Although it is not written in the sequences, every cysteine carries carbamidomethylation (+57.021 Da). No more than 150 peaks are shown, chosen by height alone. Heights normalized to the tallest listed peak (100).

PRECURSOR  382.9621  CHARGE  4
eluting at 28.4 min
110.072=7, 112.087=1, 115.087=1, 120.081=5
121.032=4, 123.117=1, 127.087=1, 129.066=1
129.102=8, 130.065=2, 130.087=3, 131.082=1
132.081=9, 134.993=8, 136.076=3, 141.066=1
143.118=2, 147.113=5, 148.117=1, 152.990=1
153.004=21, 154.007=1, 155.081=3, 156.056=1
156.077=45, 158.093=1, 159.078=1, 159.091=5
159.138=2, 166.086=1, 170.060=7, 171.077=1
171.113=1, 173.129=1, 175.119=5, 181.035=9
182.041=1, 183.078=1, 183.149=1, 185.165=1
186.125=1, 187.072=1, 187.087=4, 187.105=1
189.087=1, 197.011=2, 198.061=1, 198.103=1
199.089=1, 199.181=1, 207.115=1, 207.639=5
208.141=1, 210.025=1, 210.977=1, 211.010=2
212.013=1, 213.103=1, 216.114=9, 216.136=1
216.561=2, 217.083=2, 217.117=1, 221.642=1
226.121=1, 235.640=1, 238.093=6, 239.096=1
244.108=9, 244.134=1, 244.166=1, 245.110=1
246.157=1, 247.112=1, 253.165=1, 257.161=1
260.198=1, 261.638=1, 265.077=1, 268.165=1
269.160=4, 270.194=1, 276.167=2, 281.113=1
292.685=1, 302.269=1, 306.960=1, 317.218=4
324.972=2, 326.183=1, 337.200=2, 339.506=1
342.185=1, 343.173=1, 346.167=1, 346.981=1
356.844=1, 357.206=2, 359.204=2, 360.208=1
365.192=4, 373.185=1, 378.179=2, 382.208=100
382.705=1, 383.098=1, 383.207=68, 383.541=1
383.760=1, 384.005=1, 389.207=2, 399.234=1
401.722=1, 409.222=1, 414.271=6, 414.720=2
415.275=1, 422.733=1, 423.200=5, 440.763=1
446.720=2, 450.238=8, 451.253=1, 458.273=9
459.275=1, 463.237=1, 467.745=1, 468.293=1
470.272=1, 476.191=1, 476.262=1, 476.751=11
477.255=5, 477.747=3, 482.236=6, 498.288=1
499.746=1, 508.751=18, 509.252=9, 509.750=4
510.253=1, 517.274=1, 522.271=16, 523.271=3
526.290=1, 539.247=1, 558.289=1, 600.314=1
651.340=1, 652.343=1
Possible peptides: {"LREAAM[Oxidation]RGDVPGLK": "90%"}
Modified residues: oxidation on M6 | Elemental formula: C64H113N21O20S | Calculated monoisotopic mass: 1527.8191 Da | Mass error: +0.1 ppm | Bonds covered: 8 of 13 | Residues the ladder does not order: L1-R2, A5-D9
Ion assignments:
m/z 147.113: y1
m/z 260.198: y2
m/z 317.218: y3
m/z 414.271: y4
m/z 207.639: y4^2
m/z 270.194: b2
m/z 399.234: b3
m/z 470.272: b4
m/z 235.640: b4^2
m/z 508.751: b9^2
m/z 339.506: b9^3
m/z 558.289: b10^2
m/z 129.102: y1-H2O
m/z 130.087: y1-NH3
m/z 253.165: b2-NH3
m/z 127.087: b2-NH3^2
m/z 499.746: b9-H2O^2
m/z 112.087: imm R-NH3
m/z 148.117: y1 isotope
m/z 208.141: y4^2 isotope
m/z 415.275: y4 isotope
m/z 509.252: b9^2 isotope
m/z 509.750: b9^2 2nd isotope
m/z 510.253: b9^2 3rd isotope

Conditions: For digestion, trypsin was used. The peptide ions were fragmented by HCD; the mass spectrometer was Q Exactive HF-X.